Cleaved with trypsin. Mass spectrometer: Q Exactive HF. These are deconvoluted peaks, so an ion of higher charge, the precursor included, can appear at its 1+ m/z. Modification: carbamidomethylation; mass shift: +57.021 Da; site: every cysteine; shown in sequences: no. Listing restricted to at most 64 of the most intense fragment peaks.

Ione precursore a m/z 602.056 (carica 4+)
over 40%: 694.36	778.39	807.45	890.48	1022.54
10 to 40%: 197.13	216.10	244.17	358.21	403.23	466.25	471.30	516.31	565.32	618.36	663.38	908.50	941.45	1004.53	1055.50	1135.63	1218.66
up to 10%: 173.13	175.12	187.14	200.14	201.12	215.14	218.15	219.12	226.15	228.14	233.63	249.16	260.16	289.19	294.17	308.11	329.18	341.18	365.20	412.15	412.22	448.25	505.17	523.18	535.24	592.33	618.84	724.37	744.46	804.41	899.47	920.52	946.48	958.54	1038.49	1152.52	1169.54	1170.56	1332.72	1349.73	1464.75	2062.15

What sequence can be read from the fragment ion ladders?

Charge 4+ and m/z 602.056 put the neutral mass of the precursor at 2404.195 Da.

We read the y series from the C-terminus, starting from water plus a proton (19.018):
y2 244.17: +225.15 = a gap that fits K + P (order open)
y3 358.21: +114.04 = N
y4 471.30: +113.09 = L/I
y5 618.36: +147.06 = F
y6 778.39: +160.03 = C(+57.02)
y7 941.45: +163.06 = Y
y8 1055.50: +114.05 = N
y9 1169.54: +114.04 = N
Intact peptide (MH+) less the final y ion: 1235.66 = residues not identified by this step

In the b series, reading runs from the N-terminus and begins at a proton (1.007):
b2 294.17: +293.16 = a gap that fits H + R (order open)
b3 365.20: +71.03 = A
b4 466.25: +101.05 = T
b5 565.32: +99.07 = V
b6 694.36: +129.04 = E
b7 807.45: +113.09 = L/I
b8 908.50: +101.05 = T
b9 1022.54: +114.04 = N
b10 1135.63: +113.09 = L/I
b? 1464.75: +329.12 = residues not identified by this step

b 1135.63 plus y 1169.54 differs from the neutral mass plus two protons by 101.04 = T

Putting the steps together: <gap 293.16>ATVELTNLTNNYCFLN<gap 225.15>. This is not a full sequence. L is written for L/I.

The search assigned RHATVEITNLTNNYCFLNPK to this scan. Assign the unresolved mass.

- RH: calculated 293.160, observed 293.16
- PK: calculated 225.148, observed 225.15
The whole peptide comes to 2404.196 Da, against 2404.195 measured.

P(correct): 0.99
Fragment matches: internal-TV-CO 173.13 | internal-IT-CO 187.14 | internal-IT-H2O 197.13 | internal-NL-CO 200.14 | internal-TV 201.12 | internal-IT 215.14 | internal-TN 216.10 | y2-H2O 226.15 | internal-NL 228.14 | b4 2+ 233.63 | y2 244.17 | b2 294.17 | internal-CF 308.11 | internal-ITN 329.18 | y3-NH3 341.18 | y3 358.21 | b3 365.20 | b4-H2O 448.25 | b4 466.25 | y4 471.30 | b5 565.32 | y5 618.36 | b11 2+ 618.84 | b6 694.36 | b13-NH3 2+ 724.37 | y6 778.39 | b7 807.45 | b8-H2O 890.48 | b8 908.50 | y7 941.45 | b9-H2O 1004.53 | b9 1022.54 | y8-NH3 1038.49 | y8 1055.50 | b10 1135.63 | y9-NH3 1152.52 | y9 1169.54 | b11-H2O 1218.66 | b12-H2O 1332.72 | b13 1464.75